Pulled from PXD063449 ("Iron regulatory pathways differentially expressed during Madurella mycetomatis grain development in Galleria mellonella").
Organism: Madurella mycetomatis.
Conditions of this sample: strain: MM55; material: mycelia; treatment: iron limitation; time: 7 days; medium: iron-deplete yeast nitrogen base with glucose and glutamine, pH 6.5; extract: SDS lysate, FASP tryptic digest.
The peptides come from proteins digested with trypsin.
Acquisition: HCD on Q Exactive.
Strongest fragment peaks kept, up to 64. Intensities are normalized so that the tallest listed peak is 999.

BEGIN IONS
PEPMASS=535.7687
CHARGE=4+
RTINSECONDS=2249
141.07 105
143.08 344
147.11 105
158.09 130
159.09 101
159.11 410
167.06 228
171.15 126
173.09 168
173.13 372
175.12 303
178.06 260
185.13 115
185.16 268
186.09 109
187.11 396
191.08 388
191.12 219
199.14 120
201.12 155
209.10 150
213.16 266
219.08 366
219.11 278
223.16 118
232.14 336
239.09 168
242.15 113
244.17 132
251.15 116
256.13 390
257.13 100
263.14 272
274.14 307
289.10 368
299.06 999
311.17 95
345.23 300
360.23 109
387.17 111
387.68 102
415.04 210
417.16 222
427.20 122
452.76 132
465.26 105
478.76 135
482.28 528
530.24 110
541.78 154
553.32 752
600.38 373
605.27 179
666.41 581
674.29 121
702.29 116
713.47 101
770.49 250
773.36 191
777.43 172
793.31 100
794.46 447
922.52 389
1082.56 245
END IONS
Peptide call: ANDKNESSVIC(cam)QQLAHLGR (0.99)
PTMs: carbamidomethylation on C11
Precursor error: -1.6 ppm
Intensity explained: 36%
Bonds covered: 10 of 18
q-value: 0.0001
Protein's organism: Madurella mycetomatis
What each peak is: {"553.32": "y5", "666.41": "y6", "482.28": "y4", "794.46": "y7", "256.13": "int(SSV-H2O)", "922.52": "y8", "232.14": "y2", "274.14": "int(SSV)", "175.12": "y1", "345.23": "y3", "1082.56": "y9", "417.16": "int(C(cam)QQ)", "777.43": "y7-NH3", "541.78": "y9^2", "158.09": "a2", "186.09": "b2", "465.26": "y4-NH3"}